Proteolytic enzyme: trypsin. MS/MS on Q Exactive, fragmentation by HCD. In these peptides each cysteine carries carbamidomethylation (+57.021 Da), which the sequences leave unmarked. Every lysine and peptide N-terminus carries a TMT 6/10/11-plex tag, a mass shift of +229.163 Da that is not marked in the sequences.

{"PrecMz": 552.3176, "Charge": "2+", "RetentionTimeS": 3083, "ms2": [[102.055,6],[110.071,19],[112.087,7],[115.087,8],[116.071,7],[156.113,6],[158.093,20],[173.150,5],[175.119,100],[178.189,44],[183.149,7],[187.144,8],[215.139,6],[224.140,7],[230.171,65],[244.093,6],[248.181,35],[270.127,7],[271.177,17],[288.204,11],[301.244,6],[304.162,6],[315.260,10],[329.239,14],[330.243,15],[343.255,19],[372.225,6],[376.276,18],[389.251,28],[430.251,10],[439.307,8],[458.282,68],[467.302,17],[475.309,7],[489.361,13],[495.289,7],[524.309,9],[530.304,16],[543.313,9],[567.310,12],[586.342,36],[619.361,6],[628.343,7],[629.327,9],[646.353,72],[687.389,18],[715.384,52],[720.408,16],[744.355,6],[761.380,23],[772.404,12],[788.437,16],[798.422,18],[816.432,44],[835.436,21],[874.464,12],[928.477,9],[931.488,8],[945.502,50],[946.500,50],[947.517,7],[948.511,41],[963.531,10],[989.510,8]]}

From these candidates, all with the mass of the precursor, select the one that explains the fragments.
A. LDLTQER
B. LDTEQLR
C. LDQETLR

LDQETLR (C). Matched b and y fragment ions: 6 for A, 7 for B and 10 for C.

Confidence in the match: 0.99
Peak annotations:
| m/z | ion |
|---|---|
| 175.119 | y(1) |
| 288.204 | y(2) |
| 389.251 | y(3) |
| 646.353 | y(5) |
| 761.380 | y(6) |
| 343.255 | b(1) |
| 458.282 | b(2) |
| 586.342 | b(3) |
| 715.384 | b(4) |
| 816.432 | b(5) |
| 158.093 | y(1)-NH3 |
| 271.177 | y(2)-NH3 |
| 372.225 | y(3)-NH3 |
| 628.343 | y(5)-H2O |
| 629.327 | y(5)-NH3 |
| 744.355 | y(6)-NH3 |
| 798.422 | b(5)-H2O |
| 315.260 | a(1) |
| 687.389 | a(4) |
| 788.437 | a(5) |
| 543.313 | precursor-H2O++ |
| 187.144 | int TL-CO |
| 215.139 | int TL |
| 244.093 | int DQ |
| 102.055 | immonium E |
| 112.087 | immonium R-NH3 |
| 230.171 | intact tag |